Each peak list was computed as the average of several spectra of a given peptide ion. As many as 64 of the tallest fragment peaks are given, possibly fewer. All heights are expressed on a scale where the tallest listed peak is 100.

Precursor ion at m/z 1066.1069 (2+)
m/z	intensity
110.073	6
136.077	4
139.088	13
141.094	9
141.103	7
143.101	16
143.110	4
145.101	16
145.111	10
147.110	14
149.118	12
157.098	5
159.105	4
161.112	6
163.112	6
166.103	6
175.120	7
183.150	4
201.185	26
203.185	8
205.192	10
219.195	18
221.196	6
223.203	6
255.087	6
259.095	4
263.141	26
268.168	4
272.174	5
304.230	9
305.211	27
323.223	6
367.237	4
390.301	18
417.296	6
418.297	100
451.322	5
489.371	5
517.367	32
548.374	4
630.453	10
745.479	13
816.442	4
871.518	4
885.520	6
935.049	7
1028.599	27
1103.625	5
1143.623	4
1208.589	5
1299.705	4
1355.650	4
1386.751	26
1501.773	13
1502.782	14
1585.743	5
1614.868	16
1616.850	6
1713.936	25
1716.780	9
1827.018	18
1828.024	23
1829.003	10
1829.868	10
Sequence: [iTRAQ8plex]-IVIDSGVDSGRPIGVVPF, probability 99%
PTMs: an iTRAQ 8-plex tag on the N-terminus | Chemical formula: C90[13C]7H159N24[15N]O28 | Explained intensity: 53% | Bonds covered: 9 of 17 | Taxon: Escherichia coli
Fragment matches:
263.141  y2
1028.599  y10
1143.623  y11
1299.705  y13
1386.751  y14
1501.773  y15
1614.868  y16
1713.936  y17
418.297  b1
517.367  b2
630.453  b3
745.479  b4
1103.625  b8
885.520  b15²⁺
935.049  b16²⁺
871.518  b6-H2O
390.301  a1
489.371  a2
157.098  GV internal
268.168  PIG internal
367.237  PIGV internal
305.211  whole tag
1502.782  y15 iso1

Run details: Organism of origin: Escherichia coli. The technique used to fragment the peptides was HCD.